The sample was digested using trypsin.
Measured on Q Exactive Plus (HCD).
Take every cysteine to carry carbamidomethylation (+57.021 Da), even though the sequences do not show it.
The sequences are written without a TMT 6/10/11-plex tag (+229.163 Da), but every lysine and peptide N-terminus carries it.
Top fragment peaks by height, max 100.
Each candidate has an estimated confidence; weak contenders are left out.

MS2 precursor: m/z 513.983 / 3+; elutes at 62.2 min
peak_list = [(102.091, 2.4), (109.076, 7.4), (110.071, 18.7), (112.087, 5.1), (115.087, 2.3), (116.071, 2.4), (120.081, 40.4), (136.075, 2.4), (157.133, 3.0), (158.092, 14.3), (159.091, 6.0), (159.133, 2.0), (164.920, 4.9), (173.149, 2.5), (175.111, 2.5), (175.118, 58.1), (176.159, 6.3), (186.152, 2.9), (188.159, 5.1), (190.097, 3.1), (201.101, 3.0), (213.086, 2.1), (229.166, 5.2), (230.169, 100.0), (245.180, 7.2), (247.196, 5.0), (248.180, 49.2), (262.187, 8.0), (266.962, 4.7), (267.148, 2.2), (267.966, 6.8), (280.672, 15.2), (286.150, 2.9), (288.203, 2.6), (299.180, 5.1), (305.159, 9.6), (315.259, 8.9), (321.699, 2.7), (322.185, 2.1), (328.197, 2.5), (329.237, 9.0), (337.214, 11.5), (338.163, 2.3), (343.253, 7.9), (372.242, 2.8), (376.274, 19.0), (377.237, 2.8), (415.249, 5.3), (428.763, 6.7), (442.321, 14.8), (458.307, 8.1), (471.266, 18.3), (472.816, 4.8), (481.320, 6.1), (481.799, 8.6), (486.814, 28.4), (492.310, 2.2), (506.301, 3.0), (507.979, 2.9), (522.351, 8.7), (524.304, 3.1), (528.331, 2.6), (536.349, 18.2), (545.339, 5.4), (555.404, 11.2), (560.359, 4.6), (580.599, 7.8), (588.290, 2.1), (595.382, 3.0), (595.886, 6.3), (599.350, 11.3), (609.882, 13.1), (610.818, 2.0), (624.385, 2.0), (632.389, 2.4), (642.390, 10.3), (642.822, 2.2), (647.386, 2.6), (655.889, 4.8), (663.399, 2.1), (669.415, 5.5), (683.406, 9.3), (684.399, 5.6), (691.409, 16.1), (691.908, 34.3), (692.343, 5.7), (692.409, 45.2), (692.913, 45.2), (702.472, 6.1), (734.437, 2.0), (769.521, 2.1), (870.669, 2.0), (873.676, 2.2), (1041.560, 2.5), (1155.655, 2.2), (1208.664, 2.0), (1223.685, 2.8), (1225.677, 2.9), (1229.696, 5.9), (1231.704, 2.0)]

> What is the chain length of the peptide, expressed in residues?
Length: 9 residues.

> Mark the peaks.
{"175.118": "y(1)", "322.185": "y(2)", "599.350": "y(8) 2+", "343.253": "b(1)", "528.331": "b(3)", "486.814": "b(5) 2+", "536.349": "b(6) 2+", "609.882": "b(7) 2+", "158.092": "y(1)-NH3", "305.159": "y(2)-NH3", "315.259": "a(1)", "507.979": "parent-H2O 3+", "112.087": "Imm-R-NH3", "120.081": "Imm-F", "230.169": "tag ion"}

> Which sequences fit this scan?
IGQSKVFFR (confidence 0.95)

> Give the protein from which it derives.
Myosin-9 (Myh9, Q8VDD5), residues 756 to 764.